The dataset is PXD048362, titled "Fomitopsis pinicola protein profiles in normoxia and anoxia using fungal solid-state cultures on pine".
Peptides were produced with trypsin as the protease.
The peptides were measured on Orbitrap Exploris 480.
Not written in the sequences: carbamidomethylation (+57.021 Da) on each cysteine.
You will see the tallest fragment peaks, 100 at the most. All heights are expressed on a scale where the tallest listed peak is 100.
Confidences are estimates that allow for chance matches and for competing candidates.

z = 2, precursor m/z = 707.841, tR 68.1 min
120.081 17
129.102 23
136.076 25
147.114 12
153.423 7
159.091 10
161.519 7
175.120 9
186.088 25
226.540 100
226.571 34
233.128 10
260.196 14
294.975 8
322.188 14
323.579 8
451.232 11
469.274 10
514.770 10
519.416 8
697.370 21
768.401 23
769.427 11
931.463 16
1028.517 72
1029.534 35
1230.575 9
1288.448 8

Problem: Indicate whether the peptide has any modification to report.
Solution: Negative.

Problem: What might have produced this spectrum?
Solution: ANSNPYAFVEFR (confidence 99%)

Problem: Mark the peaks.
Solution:
| m/z | ion |
|---|---|
| 175.120 | y1+ +R |
| 322.188 | y2+ +F |
| 451.232 | y3+ +E |
| 697.370 | y5+ +FV |
| 768.401 | y6+ +A |
| 931.463 | y7+ +Y |
| 1028.517 | y8+ +P |
| 514.770 | y8++ |
| 186.088 | b2+ +AN |
| 120.081 | immonium F |
| 136.076 | immonium Y |

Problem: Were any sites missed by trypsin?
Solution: There are none.

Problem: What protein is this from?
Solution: RRM domain-containing protein (DAEQUDRAFT_766660, A0A165PDY2, Daedalea quercina), residues 42 to 53 (other genes whose proteins hold it: 1).